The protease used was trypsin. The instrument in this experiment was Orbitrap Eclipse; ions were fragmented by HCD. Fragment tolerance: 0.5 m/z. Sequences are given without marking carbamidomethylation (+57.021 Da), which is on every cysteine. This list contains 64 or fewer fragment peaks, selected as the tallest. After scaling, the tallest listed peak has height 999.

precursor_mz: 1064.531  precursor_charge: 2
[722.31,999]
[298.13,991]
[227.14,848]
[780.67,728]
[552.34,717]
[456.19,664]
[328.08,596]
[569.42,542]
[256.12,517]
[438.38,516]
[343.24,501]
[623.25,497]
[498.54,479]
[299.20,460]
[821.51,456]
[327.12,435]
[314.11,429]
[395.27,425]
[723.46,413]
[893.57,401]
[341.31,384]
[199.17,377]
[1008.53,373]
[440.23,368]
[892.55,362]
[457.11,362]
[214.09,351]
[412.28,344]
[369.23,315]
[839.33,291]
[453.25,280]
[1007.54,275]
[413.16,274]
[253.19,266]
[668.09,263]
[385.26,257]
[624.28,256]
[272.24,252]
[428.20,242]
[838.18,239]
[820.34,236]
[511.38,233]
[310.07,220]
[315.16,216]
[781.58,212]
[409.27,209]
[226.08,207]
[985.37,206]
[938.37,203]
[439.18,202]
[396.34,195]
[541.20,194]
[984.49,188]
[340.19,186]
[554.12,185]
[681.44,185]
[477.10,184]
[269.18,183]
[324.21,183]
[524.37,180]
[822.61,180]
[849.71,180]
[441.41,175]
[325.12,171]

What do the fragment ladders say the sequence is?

The precursor appears at m/z 1064.531 with charge 2+; its neutral mass is 2127.047 Da.

y series, read from the C-terminus, beginning at water plus a proton (19.018):
y2 310.07: +291.05 = possibly C(+57.02) + M, or K/Q + Y
y3 438.38: +128.31 = K/Q
y4 552.34: +113.96 = N
y5 623.25: +70.91 = A
y6 722.31: +99.06 = V
y7 821.51: +99.20 = V
y8 892.55: +71.04 = A
y9 1007.54: +114.99 = D
Spacing between the final y ion and MH+: 1120.51 = a gap, not read here

b ladder, starting at 1.007 for a proton, read from the N-terminus:
b2 227.14: +226.13 = possibly E + P, or L/I + L/I
b3 298.13: +70.99 = A
b4 369.23: +71.10 = A
b5 440.23: +71.00 = A
b6 569.42: +129.19 = E

Given the precursor mass, the b ion at 569.42 and the y ion at 1007.54 break bonds that are 552.10 apart: a gap, not read here

These steps get as far as <226.13>AAAE<552.10>DAVVAN(K/Q)<291.05>, leaving the gaps open.

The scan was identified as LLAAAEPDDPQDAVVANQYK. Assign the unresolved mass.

- LL: calculated 226.168, observed 226.13
- PDDPQ: calculated 552.218, observed 552.10
- YK: calculated 291.158, observed 291.05
Its calculated mass is 2127.048 Da, and the precursor gives 2127.047.

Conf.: 0.99
Peak assignments: 310.07 [y2], 438.38 [y3], 552.34 [y4], 623.25 [y5], 722.31 [y6], 821.51 [y7], 892.55 [y8], 1007.54 [y9], 780.67 [y14++], 227.14 [b2], 298.13 [b3], 369.23 [b4], 440.23 [b5], 569.42 [b6], 199.17 [a2], 624.28 [y5 isotope], 723.46 [y6 isotope], 822.61 [y7 isotope]